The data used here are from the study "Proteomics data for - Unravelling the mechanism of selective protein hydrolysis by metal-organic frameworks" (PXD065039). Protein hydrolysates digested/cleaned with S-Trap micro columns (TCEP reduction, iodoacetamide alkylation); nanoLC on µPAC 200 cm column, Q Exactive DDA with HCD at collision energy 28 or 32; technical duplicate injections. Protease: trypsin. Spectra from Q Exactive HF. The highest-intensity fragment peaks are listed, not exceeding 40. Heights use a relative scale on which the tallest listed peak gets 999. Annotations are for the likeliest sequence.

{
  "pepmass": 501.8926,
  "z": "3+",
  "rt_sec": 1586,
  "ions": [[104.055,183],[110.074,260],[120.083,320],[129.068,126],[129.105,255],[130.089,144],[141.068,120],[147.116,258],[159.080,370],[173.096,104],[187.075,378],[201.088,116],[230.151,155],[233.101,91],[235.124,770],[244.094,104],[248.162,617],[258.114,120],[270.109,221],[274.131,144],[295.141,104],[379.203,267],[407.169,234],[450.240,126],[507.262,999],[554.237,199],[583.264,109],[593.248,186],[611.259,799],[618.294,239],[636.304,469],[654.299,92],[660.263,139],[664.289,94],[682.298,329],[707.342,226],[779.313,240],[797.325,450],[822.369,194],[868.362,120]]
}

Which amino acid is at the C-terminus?
K, that is, lysine.

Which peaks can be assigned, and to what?
y1 +K at 147.116; y2 +T at 248.162; y3 +M at 379.203; y4 +A at 450.240; y5 +G at 507.262; y6 +Q[Deamidated] at 636.304; y7 +A at 707.342; y8 +D at 822.369; b4 at 407.169; b5 +F at 554.237; b6 +G at 611.259; b7 +A at 682.298; b8 +D at 797.325; b9 +A at 868.362; y1-17 at 130.089; y2-18 at 230.151; y6-18 at 618.294; b3-18 at 274.131; b6-18 at 593.248; b7-18 at 664.289; b8-18 at 779.313; a6 at 583.264; a7 at 654.299; internal AQ[Deamidated] at 201.088; internal GAD at 244.094; internal PGD at 270.109; imm. M at 104.055; imm. H at 110.074; imm. F at 120.083

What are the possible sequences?
HPGDFGADAQ[Deamidated]GAMTK (near certain, 99%)

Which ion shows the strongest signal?
Assignment for m/z 507.262: y5, i.e. the last 5 residues (GAMTK), charge 1+.

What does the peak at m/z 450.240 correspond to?
The peak at m/z 450.240 belongs to y4, i.e. the last 4 residues (AMTK), charge 1+.